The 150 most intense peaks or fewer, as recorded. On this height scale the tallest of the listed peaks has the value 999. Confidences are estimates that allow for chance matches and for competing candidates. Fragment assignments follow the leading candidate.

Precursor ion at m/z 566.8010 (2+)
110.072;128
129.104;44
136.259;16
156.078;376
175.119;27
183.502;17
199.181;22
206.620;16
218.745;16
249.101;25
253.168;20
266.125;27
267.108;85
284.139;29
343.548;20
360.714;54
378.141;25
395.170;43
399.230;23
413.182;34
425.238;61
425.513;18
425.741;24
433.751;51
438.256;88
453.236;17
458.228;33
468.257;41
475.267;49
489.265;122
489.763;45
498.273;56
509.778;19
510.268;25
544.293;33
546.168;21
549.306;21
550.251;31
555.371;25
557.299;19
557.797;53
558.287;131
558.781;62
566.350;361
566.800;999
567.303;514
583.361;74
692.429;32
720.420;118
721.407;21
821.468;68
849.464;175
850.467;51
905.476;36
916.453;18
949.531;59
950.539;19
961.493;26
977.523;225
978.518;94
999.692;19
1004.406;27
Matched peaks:
Imm-H	110.072
y1	156.078
b2-NH3	253.168
y2-H2O	266.125
y2-NH3	267.108
y2	284.139
b6 2+	360.714
y3-H2O	395.170
y3	413.182
b7 2+	425.238
b7 2+ isotope	425.741
b8 2+	489.265
b8 2+ isotope	489.763
prec-H2O 2+	557.797
prec-NH3 2+	558.287
prec 2+	566.800
prec 2+ isotope	567.303
b5	583.361
a6	692.429
b6	720.420
a7	821.468
b7	849.464
b7 isotope	850.467
a8	949.531
a8 isotope	950.539
b8	977.523
b8 isotope	978.518
Call: LREALHEQH
ID confidence: 99%
Other possibilities: none in contention
Modifications: none | Mass error: +7.9 ppm | Share of listed intensity explained: 73% | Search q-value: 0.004 | Termini: one end was not made by the enzyme | Order not fixed by the main ion series: L1-L5

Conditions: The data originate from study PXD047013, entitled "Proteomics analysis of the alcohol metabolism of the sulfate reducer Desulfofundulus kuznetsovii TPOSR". Species of origin: Desulfofundulus sp. TPOSR. The sample: strain: TPOSR (DSM 110707); genome: GCF_011393055.1; material: cells; treatment: methanol (20 mM) as electron donor; time: mid-exponential phase. The digest was prepared with trypsin. Mass spectrometer Orbitrap Exploris 480, fragmentation HCD.